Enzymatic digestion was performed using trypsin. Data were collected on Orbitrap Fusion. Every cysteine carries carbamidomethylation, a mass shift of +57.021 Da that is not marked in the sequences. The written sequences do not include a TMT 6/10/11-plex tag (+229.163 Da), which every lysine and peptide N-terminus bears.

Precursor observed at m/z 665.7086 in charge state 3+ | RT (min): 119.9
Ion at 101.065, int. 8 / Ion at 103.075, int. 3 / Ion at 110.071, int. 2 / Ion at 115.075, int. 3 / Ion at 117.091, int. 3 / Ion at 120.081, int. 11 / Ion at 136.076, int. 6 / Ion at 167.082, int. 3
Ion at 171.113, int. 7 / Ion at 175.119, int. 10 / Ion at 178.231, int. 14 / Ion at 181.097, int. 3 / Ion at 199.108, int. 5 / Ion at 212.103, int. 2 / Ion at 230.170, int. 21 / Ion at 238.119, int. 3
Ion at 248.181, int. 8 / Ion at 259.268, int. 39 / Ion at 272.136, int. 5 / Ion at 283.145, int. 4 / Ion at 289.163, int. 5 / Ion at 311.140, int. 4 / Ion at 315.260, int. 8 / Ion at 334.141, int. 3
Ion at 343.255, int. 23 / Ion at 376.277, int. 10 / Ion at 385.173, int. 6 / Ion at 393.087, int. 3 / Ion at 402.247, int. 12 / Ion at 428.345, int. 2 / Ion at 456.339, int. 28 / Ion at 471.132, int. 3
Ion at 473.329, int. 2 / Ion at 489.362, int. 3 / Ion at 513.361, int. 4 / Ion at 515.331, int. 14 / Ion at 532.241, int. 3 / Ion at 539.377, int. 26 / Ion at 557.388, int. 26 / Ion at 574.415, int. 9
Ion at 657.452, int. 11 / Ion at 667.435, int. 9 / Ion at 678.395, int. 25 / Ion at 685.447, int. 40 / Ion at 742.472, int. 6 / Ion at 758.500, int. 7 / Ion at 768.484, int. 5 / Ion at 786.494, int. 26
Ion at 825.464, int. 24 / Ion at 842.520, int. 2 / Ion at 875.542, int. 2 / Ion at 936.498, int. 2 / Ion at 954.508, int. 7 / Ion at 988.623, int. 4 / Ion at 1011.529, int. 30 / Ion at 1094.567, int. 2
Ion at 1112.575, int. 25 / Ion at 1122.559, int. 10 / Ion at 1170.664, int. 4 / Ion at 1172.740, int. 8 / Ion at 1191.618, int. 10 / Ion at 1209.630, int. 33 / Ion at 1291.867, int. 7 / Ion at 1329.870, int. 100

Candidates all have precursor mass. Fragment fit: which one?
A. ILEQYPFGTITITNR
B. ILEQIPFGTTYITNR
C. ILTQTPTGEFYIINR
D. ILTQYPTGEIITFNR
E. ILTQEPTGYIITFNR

Final answer: C, ILTQTPTGEFYIINR.

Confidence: 99%
Peak identities: 120.081 [imm. F] | 136.076 [imm. Y] | 171.113 [int(TP-CO)] | 175.119 [y1] | 181.097 [int(TP-H2O)] | 199.108 [int(TP)] | 230.170 [tag ion] | 272.136 [y2-NH3] | 283.145 [int(FY-CO)] | 289.163 [y2] | 311.140 [int(FY)] | 315.260 [a1] | 334.141 [int(GEF)] | 343.255 [b1] | 385.173 [int(PTGE)] | 402.247 [y3] | 428.345 [a2] | 456.339 [b2] | 515.331 [y4] | 532.241 [int(PTGEF)] | 539.377 [b3-H2O] | 557.388 [b3] | 657.452 [a4] | 667.435 [b4-H2O] | 678.395 [y5] | 685.447 [b4] | 758.500 [a5] | 768.484 [b5-H2O] | 786.494 [b5] | 825.464 [y6] | 936.498 [y7-H2O] | 954.508 [y7] | 1011.529 [y8] | 1094.567 [y9-H2O] | 1112.575 [y9] | 1170.664 [b9] | 1191.618 [y10-H2O] | 1209.630 [y10]